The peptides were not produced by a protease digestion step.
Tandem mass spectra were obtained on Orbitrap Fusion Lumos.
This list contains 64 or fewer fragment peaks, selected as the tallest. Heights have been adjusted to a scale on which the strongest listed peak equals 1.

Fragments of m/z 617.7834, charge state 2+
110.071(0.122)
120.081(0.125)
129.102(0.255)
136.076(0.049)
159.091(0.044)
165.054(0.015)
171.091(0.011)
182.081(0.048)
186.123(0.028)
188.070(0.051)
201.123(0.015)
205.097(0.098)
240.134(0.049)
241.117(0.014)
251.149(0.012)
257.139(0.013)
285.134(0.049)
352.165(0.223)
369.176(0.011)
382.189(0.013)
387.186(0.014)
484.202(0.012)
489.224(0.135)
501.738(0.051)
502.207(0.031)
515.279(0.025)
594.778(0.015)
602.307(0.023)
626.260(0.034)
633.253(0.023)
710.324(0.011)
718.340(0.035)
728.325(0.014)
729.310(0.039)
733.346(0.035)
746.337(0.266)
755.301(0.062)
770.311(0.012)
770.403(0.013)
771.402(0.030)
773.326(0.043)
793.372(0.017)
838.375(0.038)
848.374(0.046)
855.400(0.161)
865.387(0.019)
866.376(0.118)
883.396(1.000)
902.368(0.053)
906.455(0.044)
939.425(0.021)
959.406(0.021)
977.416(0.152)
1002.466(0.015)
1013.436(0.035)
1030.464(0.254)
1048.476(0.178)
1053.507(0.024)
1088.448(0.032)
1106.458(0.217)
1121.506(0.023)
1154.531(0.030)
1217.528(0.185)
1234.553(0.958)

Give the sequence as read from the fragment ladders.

The uncharged mass of the precursor at m/z 617.7834 (2+) is 1233.552 Da.

The y ladder begins at 19.018 (water plus a proton) and is read from the C-terminus:
y1 205.097: +186.079 = W
y2 352.165: +147.068 = F
y3 489.224: +137.059 = H
y4 602.307: +113.083 = L/I
y5 733.346: +131.039 = M
y6 848.374: +115.028 = D
y7 977.416: +129.042 = E
y8 1106.458: +129.042 = E
MH+ exceeds the last y ion by 128.10, corresponding to K

Series: b; read from: N-terminus; start: a proton (1.007):
b ion 387.186: +386.179 = a gap, not read here
b ion 633.253: +246.067 = a gap, perhaps D + M
b ion 746.337: +113.084 = L/I
b ion 883.396: +137.059 = H
b ion 1030.464: +147.068 = F
What is left from the last b ion to MH+ less water: 186.08 = W

The matched peptide reads KEEDMIHFW and has a calculated mass of 1233.549 Da. The steps do not tell L from I, so the letters chosen there are not shown by the ladders.

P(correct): 0.99
Fragment ions: {"883.396": "b7", "1234.553": "prec", "746.337": "b6", "1030.464": "b8", "352.165": "y2", "1106.458": "y8", "855.400": "a7", "977.416": "y7", "489.224": "y3", "120.081": "immonium F", "110.071": "immonium H", "866.376": "b7-17", "205.097": "y1", "285.134": "int. HF", "240.134": "b2-18", "848.374": "y6", "159.091": "immonium W", "729.310": "b6-17", "733.346": "y5", "718.340": "a6", "1013.436": "b8-17", "1088.448": "y8-18", "633.253": "b5", "602.307": "y4", "959.406": "y7-18", "865.387": "b7-18", "1002.466": "a8", "241.117": "b2-17", "728.325": "b6-18", "387.186": "b3", "257.139": "int. HF-28", "382.189": "int. MIH", "251.149": "int. IH", "484.202": "b4-18", "369.176": "b3-18"}